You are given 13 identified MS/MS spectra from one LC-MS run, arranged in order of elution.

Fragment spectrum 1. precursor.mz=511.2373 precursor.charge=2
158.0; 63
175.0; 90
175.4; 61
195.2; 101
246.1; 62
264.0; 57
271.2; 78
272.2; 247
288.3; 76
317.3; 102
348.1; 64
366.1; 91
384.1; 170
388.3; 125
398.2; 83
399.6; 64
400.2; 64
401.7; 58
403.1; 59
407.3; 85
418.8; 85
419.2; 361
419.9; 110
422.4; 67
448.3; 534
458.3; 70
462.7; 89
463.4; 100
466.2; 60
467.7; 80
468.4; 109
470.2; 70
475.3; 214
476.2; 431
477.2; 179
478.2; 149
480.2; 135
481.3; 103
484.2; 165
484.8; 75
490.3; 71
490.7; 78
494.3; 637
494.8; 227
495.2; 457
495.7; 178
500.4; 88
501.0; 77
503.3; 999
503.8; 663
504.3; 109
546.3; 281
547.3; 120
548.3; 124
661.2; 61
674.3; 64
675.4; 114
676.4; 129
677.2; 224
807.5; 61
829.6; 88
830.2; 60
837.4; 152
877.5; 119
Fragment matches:
mz,ion
158.0,y1-NH3
175.0,y1
246.1,y2
317.3,y3
388.3,y4
448.3,a4
475.3,y5
476.2,b4
477.2,b4 isotope
546.3,y6
675.4,y7
Ranked matches:
- VSC[Carbamidomethyl]EASAAAR (fairly high)
Elemental formula: C39H68N14O16S | Protein's organism: Prymnesium parvum | Neutral mass: 1020.460 Da | Order taken from the database: V1-C3

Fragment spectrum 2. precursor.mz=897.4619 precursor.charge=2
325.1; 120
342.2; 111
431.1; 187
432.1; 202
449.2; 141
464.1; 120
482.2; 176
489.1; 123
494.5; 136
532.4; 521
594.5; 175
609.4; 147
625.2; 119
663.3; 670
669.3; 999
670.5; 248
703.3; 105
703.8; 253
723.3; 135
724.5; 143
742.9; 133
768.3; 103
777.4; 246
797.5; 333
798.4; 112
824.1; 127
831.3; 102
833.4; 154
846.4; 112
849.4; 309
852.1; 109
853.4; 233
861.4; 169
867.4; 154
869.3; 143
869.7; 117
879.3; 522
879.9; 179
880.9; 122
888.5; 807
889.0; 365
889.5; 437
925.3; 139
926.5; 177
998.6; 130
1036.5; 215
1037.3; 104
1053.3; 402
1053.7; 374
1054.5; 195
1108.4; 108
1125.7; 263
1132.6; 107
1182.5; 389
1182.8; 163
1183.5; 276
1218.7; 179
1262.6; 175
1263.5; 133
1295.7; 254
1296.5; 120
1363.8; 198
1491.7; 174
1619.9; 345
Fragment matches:
mz,ion
431.1,y3
482.2,b4-NH3
532.4,y4
594.5,b5-H2O
669.3,y5
670.5,y5 isotope
723.3,b6-H2O
724.5,b6-NH3
797.5,y6
798.4,y6 isotope
869.7,b7
888.5,precursor-H2O++
925.3,y7
1036.5,y8-NH3
1053.3,y8
1125.7,b9
1182.5,y9
1262.6,b10
1263.5,b10 isotope
1295.7,y10
1296.5,y10 isotope
1363.8,b11
1491.7,b12
1619.9,b13
Ranked matches:
- LKEQIEQQQHTQQR (high)
Elemental formula: C74H124N26O26 | Protein's organism: Prymnesium parvum | Neutral mass: 1792.909 Da | Order taken from the database: L1-Q4

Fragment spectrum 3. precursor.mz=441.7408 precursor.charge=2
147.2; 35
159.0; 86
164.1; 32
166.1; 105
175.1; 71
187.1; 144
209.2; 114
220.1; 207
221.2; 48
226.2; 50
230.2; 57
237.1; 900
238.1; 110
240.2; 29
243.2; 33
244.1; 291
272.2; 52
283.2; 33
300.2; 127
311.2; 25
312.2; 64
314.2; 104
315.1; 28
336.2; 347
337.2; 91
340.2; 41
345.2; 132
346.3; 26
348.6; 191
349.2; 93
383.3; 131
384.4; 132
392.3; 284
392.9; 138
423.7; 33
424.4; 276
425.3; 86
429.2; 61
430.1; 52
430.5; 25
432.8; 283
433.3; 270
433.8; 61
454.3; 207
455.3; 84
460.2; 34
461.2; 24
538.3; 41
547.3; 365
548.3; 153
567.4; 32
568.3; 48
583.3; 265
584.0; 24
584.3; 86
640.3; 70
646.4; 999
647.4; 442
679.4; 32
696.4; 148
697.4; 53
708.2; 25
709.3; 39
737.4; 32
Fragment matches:
mz,ion
175.1,y1
209.2,a2
237.1,b2
336.2,b3
345.2,y3
392.3,y7++
432.8,precursor-H2O++
460.2,y4
538.3,b5
547.3,y5
548.3,y5 isotope
646.4,y6
647.4,y6 isotope
Ranked matches:
- VHVSDAVR (high)
Elemental formula: C37H63N13O12 | Protein's organism: Prymnesium parvum | Neutral mass: 881.467 Da | Order taken from the database: A6-V7

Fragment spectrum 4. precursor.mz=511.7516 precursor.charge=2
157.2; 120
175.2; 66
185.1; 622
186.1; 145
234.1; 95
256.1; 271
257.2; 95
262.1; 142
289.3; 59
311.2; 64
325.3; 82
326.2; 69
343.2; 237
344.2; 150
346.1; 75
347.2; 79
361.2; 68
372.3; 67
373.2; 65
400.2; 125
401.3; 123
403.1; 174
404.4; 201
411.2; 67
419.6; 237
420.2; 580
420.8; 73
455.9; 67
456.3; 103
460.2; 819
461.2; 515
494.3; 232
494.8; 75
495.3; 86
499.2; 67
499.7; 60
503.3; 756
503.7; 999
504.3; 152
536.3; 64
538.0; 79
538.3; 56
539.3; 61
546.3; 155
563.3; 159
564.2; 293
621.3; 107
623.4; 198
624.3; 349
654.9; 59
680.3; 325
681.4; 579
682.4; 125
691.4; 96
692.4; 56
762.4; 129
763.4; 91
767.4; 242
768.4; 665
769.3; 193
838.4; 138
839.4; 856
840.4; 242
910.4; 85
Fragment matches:
mz,ion
157.2,a2 or y1-H2O
175.2,y1
185.1,b2
256.1,b3
289.3,y3
325.3,b4-H2O
343.2,b4
346.1,y4
372.3,a5
400.2,b5
403.1,y5
419.6,y10++
460.2,y6
503.7,precursor-NH3++
563.3,b6
623.4,y7
680.3,y8
767.4,y9
838.4,y10
Ranked matches:
- LAASGYGGGGGR (high)
Elemental formula: C42H67N15O15 | Protein's organism: Prymnesium parvum | Neutral mass: 1021.489 Da | Order taken from the database: L1-A2

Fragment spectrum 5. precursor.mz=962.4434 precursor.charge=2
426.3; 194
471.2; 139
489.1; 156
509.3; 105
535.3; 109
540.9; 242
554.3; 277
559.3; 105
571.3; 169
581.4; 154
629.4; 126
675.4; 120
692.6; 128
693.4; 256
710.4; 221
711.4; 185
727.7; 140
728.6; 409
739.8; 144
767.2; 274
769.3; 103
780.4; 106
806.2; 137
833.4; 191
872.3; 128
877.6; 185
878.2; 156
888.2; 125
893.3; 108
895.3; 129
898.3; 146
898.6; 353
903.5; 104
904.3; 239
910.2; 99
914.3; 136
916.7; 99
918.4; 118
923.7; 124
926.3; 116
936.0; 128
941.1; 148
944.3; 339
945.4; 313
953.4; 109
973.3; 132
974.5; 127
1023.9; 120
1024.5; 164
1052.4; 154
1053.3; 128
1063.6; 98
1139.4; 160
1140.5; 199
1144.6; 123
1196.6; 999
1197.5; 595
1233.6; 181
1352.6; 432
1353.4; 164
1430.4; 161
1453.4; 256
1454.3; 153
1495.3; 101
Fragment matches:
mz,ion
471.2,b6
554.3,b7-H2O
629.4,b8
675.4,y7-H2O
693.4,y7
710.4,b9-H2O
728.6,b9
780.4,y8
872.3,b11
877.6,y20++
953.4,precursor-H2O++
1052.4,y11
1053.3,y11 isotope
1139.4,y12
1144.6,b14
1196.6,y13
1197.5,y13 isotope
1352.6,y15
1353.4,y15 isotope
Ranked matches:
- AVAAGTTGVGSSANSSDGGETK (fairly high)
Elemental formula: C75H126N24O35 | Protein's organism: Prymnesium parvum | Neutral mass: 1922.872 Da | Order taken from the database: A1-V2, A3-T6, S12-N14, S16-K22

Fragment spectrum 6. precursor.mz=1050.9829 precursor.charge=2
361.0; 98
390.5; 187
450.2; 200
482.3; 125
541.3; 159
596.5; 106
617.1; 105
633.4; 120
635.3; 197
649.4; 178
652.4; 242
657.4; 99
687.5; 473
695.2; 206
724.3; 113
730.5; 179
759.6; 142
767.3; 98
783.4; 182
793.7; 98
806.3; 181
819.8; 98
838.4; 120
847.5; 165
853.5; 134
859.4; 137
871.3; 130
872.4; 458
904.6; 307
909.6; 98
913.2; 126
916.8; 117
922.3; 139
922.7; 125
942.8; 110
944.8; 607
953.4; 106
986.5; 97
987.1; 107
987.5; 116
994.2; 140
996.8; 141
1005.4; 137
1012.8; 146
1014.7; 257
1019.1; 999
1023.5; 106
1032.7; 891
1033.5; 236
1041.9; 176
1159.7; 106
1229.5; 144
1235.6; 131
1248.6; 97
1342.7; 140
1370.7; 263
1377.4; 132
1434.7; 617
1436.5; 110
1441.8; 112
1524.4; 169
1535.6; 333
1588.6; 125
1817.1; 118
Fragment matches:
mz,ion
649.4,b7-H2O
724.3,b8
853.5,b9
872.4,y8
944.8,y18++
987.5,y9
1041.9,precursor-H2O++
1229.5,b12
1248.6,y11
1342.7,b13
1377.4,y12
1434.7,y13
1441.8,b14
1535.6,y14
1588.6,b15
Ranked matches:
- IVGPQATGETC[Carbamidomethyl]DIVM[Oxidation]DHGGK (high)
Elemental formula: C86H141N25O32S2 | Protein's organism: Prymnesium parvum | Neutral mass: 2099.951 Da | Order taken from the database: I1-V2, G3-A6, T10-C11, D16-K20

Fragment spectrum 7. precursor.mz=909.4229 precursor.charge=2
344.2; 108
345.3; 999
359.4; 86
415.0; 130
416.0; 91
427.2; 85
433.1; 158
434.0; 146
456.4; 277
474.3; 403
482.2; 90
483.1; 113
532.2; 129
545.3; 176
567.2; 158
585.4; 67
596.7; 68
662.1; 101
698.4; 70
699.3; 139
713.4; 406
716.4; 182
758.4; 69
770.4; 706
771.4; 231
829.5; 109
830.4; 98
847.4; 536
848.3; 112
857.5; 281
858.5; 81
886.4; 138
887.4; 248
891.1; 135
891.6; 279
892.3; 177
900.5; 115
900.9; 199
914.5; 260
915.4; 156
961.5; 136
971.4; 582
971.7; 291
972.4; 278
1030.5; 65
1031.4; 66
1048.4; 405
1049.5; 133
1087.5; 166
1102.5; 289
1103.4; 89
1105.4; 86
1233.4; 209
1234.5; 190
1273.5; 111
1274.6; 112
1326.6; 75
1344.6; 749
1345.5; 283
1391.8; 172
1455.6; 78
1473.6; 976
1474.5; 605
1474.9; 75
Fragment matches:
mz,ion
345.3,y3
427.2,b5
474.3,y4
545.3,y5
567.2,b7-H2O
585.4,b7
698.4,b8-H2O
699.3,b8-NH3
713.4,y7
716.4,b8
758.4,y17-H2O++
770.4,y8
771.4,y8 isotope
829.5,b9-H2O
847.4,b9
848.3,b9 isotope
857.5,y9
858.5,y9 isotope
886.4,b10-H2O
887.4,b10-NH3
900.5,precursor-H2O++
914.5,y10
915.4,y10 isotope
961.5,b11
971.4,y11
1030.5,b12-H2O
1031.4,b12-NH3
1048.4,b12
1049.5,b12 isotope
1087.5,b13-H2O
1102.5,y12
1103.4,y12 isotope
1105.4,b13
1273.5,b15
1274.6,b15 isotope
1326.6,b16-H2O
1344.6,b16
1345.5,b16 isotope
1455.6,b17-H2O
1473.6,b17
1474.5,b17 isotope
Ranked matches:
- NVAAASAMMGGSGPAAEPTK (high)
Elemental formula: C74H124N22O27S2 | Protein's organism: Prymnesium parvum | Neutral mass: 1816.831 Da | Order taken from the database: N1-A5, S6-A7, P14-A15, P18-K20

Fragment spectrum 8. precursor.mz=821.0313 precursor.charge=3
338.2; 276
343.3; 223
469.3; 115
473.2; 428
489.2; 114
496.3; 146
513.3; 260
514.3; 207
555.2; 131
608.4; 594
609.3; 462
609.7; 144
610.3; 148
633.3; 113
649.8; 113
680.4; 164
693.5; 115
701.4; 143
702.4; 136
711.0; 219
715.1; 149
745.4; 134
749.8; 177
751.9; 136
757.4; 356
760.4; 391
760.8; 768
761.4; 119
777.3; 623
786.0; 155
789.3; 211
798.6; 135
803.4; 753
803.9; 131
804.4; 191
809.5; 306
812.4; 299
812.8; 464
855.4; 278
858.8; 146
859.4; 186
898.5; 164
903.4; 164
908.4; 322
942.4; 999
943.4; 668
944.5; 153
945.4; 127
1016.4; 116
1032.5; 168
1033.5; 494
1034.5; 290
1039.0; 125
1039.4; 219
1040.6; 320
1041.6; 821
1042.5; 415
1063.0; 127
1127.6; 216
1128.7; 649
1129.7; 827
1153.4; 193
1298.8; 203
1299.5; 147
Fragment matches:
mz,ion
338.2,y2
469.3,b4
711.0,b12++
745.4,b6
760.8,b13++
803.9,b14++
855.4,y6
858.8,y14++
903.4,b8
942.4,y7
943.4,y7 isotope
1032.5,b9
1041.6,y8
1042.5,y8 isotope
Ranked matches:
- SQRPYLASEC[Carbamidomethyl]NNVSDC[Carbamidomethyl]EIYR (fairly high)
Elemental formula: C101H157N31O37S2 | Protein's organism: Prymnesium parvum | Neutral mass: 2460.072 Da | Order taken from the database: S1-P4, Y5-L6, A7-S8, C10-N12, D15-I18, Y19-R20

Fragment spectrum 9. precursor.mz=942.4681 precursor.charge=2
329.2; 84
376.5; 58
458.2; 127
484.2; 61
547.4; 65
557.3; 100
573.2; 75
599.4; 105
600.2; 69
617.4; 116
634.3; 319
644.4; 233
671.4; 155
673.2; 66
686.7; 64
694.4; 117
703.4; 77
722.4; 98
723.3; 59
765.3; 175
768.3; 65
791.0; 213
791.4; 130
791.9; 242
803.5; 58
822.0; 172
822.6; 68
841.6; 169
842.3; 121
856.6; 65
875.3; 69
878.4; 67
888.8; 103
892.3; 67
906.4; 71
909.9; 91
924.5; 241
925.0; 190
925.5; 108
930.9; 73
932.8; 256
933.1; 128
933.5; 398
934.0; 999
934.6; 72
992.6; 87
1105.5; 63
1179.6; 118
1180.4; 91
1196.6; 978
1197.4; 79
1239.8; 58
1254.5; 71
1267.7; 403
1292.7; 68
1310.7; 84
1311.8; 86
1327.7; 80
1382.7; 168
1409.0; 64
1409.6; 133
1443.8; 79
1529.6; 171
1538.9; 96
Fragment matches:
mz,ion
329.2,y3
458.2,y4
484.2,b4-H2O
557.3,y5
599.4,b5-H2O
617.4,b5
634.3,y11++
671.4,b6-NH3
694.4,y6
768.3,b7-NH3
822.0,y14++
822.6,y7
878.4,y15++
933.5,precursor-H2O++
1179.6,y10-NH3
1180.4,y10-NH3 isotope
1196.6,y10
1267.7,y11
1310.7,b11-NH3
1311.8,b11-NH3 isotope
1327.7,b11
1382.7,y12
1529.6,y13
Ranked matches:
- QLIFDAPYNQHVEGPR (high)
Elemental formula: C85H126N24O25 | Protein's organism: Prymnesium parvum | Neutral mass: 1882.922 Da | Order taken from the database: P7-N9, G14-R16

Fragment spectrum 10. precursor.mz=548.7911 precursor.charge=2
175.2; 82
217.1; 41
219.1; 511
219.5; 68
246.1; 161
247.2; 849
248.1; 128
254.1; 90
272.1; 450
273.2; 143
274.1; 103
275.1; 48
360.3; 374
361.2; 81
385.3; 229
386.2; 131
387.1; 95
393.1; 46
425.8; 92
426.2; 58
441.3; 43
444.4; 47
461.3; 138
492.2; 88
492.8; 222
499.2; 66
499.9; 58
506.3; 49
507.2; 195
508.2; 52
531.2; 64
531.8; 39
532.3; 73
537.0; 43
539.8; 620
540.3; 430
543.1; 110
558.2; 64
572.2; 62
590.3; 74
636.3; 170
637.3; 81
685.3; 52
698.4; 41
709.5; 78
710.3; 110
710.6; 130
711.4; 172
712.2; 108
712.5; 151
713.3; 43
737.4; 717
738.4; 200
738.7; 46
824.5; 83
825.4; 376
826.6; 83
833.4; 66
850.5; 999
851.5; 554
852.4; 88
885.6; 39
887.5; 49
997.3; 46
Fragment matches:
mz,ion
175.2,y1
219.1,a2
246.1,y2
247.2,b2
254.1,y4++
360.3,b3
361.2,b3 isotope
393.1,y3
425.8,y7++
461.3,b4
499.2,y8++
507.2,y4
508.2,y4 isotope
539.8,precursor-H2O++
590.3,b5
636.3,y5
637.3,y5 isotope
737.4,y6
738.4,y6 isotope
850.5,y7
Ranked matches:
- VFLTENFAR (high)
Elemental formula: C51H77N13O14 | Protein's organism: Prymnesium parvum | Neutral mass: 1095.568 Da | Order taken from the database: none

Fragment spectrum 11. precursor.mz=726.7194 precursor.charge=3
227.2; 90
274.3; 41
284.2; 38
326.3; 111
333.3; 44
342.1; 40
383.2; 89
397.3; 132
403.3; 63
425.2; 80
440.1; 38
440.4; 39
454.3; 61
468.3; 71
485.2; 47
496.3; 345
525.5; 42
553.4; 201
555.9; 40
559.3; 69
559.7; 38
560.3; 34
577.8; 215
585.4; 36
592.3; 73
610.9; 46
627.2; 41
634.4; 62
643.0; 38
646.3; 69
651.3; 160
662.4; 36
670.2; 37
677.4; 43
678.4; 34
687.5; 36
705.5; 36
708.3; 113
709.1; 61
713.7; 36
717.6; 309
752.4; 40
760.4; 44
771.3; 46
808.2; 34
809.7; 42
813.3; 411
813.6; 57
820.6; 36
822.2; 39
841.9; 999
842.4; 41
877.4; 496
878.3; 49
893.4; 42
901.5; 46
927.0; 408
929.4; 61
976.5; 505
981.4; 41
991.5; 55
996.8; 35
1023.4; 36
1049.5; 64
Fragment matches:
mz,ion
227.2,b2
326.3,b3 or y5++
397.3,a4
425.2,b4
496.3,b5
553.4,b6
643.0,b13++
651.3,y5
752.4,y6
813.3,y15++
841.9,y16++
877.4,y17++
927.0,y18++
976.5,y19++
991.5,y9
Ranked matches:
- LIVVAGPPSTHDPAATLEYAR (high)
Elemental formula: C98H156N26O30 | Protein's organism: Prymnesium parvum | Neutral mass: 2177.136 Da | Order taken from the database: P7-D12, L17-R21

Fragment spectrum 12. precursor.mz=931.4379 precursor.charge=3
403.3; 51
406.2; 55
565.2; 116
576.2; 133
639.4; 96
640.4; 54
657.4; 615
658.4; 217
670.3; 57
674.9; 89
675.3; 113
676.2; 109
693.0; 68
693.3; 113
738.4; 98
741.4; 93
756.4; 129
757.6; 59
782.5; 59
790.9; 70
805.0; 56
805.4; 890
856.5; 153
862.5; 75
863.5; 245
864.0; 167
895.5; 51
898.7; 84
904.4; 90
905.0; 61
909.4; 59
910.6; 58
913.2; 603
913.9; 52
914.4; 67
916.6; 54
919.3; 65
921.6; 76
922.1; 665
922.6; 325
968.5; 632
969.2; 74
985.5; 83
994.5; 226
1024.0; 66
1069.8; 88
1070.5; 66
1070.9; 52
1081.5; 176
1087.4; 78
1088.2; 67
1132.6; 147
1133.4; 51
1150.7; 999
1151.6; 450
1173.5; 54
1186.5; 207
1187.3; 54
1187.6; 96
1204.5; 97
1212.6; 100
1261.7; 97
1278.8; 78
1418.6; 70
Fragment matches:
mz,ion
403.3,y7++
790.9,b15++
805.4,y7
856.5,b16++
898.7,y16++
904.4,b17-H2O++ or b17-NH3++
913.2,b17++
968.5,y8
985.5,b18-H2O++
994.5,b18++
1070.5,y19++
1081.5,y9
1173.5,b21++
1212.6,y10
Ranked matches:
- QVAPC[Carbamidomethyl]PTKDDLAGLNMLYPTC[Carbamidomethyl]SNAR (fairly high)
Elemental formula: C117H190N34O39S3 | Protein's organism: Prymnesium parvum | Neutral mass: 2791.292 Da | Order taken from the database: Q1-P6, T7-D9, D10-N15, P19-C21, S22-R25

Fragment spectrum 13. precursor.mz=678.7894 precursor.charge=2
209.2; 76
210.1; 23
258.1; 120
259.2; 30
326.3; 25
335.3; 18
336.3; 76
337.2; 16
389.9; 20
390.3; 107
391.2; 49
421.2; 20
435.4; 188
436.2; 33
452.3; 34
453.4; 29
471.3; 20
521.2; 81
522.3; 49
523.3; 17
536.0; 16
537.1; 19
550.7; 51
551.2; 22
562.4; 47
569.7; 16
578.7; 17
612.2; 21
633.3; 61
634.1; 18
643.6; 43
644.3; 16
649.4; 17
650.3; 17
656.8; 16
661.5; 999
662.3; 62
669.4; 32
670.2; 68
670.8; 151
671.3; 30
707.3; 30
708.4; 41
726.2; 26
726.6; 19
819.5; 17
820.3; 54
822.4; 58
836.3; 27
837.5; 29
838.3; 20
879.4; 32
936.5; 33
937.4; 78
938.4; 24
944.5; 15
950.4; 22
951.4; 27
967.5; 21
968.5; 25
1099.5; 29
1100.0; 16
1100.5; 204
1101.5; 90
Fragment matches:
mz,ion
258.1,b2
390.3,y3
421.2,b3
521.2,y4
633.3,b5-NH3
634.1,b5-NH3 isotope
670.8,precursor-NH3++
707.3,y5
836.3,b6
936.5,y7
950.4,b7-NH3
967.5,b7
1099.5,y8
Ranked matches:
- AWYDNWMTNR (high)
Elemental formula: C61H81N17O17S | Protein's organism: Prymnesium parvum | Neutral mass: 1355.564 Da | Order taken from the database: A1-W2, D4-N5, T8-R10

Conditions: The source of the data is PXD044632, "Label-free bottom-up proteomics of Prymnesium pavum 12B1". Taxon: Prymnesium parvum. Conditions of this sample: strain: 12B1; material: lyophilized cell pellet; extract: tryptic peptides (urea/SDS lysate). Protease used: trypsin. Peptides were fragmented with CID and the spectra were recorded on Orbitrap Fusion. Fragment masses are of low resolution, good to about 0.5 m/z.